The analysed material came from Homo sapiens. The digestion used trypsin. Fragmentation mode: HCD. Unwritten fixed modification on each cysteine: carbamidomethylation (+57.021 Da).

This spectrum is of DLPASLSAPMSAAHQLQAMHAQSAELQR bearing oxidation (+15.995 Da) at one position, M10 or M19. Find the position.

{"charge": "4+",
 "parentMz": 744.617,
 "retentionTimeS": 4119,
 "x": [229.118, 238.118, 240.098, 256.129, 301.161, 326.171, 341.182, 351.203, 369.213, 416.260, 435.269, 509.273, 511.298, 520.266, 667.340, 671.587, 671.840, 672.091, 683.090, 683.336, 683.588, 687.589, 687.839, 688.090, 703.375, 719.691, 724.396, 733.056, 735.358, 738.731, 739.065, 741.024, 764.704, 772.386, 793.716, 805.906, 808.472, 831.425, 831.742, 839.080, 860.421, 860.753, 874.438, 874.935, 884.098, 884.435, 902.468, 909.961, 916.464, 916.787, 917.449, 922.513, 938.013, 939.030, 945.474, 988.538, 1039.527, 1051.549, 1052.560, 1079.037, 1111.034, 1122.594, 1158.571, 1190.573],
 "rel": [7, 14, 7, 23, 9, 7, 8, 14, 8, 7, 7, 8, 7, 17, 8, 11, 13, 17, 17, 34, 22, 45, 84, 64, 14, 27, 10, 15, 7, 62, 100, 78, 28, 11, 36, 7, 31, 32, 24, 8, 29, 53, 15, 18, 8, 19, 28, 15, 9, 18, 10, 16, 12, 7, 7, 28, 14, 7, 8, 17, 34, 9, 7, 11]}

M10 accounts for y15++ at 874.438, y16++ at 909.961 and y17++ at 945.474, which M19 cannot do. Site = M10; peptide = DLPASLSAPM[+15.9949]SAAHQLQAMHAQSAELQR.

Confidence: near certain
Annotated peaks: 229.118: b2+ | 238.118: internal-PAS-H2O | 256.129: internal-PAS | 326.171: b3+ | 369.213: internal-LPAS | 416.260: y3+ | 520.266: y9++ | 687.589: y26++++ | 687.839: y26++++ isotope | 688.090: y26++++ 2nd isotope | 703.375: y6+ | 741.024: y20+++ | 764.704: y21+++ | 793.716: y22+++ | 805.906: y14++ | 831.425: y7+ | 860.421: y24+++ | 860.753: y24+++ isotope | 874.438: y15++ | 874.935: y15++ isotope | 884.098: y25+++ | 884.435: y25+++ isotope | 902.468: y8+ | 909.961: y16++ | 945.474: y17++ | 1039.527: y9+ | 1079.037: y20-CH4SO++ | 1111.034: y20++